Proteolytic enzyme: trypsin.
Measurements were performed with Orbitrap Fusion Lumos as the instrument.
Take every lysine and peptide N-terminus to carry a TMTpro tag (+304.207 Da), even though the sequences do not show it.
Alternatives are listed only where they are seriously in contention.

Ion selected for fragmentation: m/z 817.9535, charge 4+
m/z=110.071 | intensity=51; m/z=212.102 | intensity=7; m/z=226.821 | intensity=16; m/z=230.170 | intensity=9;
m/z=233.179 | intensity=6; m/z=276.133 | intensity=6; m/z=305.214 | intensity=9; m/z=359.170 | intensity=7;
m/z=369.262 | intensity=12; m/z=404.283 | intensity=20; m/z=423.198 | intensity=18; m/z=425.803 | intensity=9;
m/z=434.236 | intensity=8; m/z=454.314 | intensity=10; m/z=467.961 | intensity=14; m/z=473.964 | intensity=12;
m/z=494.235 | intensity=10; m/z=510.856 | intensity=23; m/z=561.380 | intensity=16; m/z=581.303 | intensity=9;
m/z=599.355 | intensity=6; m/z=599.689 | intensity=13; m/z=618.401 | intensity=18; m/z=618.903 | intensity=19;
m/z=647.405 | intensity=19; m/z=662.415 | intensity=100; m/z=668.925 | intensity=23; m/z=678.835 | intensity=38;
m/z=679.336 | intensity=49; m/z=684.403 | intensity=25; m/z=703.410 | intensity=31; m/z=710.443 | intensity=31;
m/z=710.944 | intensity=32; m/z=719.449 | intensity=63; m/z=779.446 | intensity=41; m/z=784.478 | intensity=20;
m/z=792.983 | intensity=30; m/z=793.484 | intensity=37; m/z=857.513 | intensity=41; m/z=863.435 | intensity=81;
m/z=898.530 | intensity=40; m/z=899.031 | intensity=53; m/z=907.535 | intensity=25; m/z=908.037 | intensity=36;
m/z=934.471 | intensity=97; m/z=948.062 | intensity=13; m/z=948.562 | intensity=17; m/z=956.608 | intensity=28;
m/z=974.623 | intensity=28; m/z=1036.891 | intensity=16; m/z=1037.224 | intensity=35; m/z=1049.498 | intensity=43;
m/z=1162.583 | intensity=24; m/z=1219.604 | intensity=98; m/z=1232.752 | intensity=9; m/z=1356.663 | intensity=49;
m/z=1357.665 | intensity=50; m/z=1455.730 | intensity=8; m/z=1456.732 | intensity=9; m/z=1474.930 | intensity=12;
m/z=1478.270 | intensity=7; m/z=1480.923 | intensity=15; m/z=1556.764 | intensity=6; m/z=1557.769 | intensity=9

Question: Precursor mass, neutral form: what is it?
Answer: Mass (neutral) 3267.785 Da, computed as (m/z − 1.00728) × 4.

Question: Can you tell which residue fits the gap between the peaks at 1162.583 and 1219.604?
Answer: Peak-to-peak difference 57.021; matches glycine (G), residue mass 57.021.

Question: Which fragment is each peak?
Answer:
434.236 → y4
581.303 → y5
863.435 → y8
934.471 → y9
1049.498 → y10
1162.583 → y11
1219.604 → y12
1356.663 → y13
678.835 → y13++
1455.730 → y14
369.262 → b1++
425.803 → b2++
454.314 → b3++
510.856 → b4++
561.380 → b5++
618.401 → b6++
668.925 → b7++
719.449 → b8++
792.983 → b9++
907.535 → b11++
710.443 → b8-H2O++
898.530 → b11-H2O++
948.062 → b12-H2O++
948.562 → b12-NH3++
276.133 → internal FQ
423.198 → internal HGLD
110.071 → imm(H)
305.214 → whole tag
618.903 → b6++ isotope
679.336 → y13++ isotope
710.944 → b8-H2O++ isotope
793.484 → b9++ isotope
899.031 → b11-H2O++ isotope
908.037 → b11++ isotope
1357.665 → y13 isotope
1456.732 → y14 isotope

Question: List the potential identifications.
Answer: KLGLTNTTFQTVHGLDAPGQFSTAR, 99%
Probably mixed in: VSGVLTIPNK [z=2] - b4 647.405, y3 662.415, b7 974.623, y9 1232.752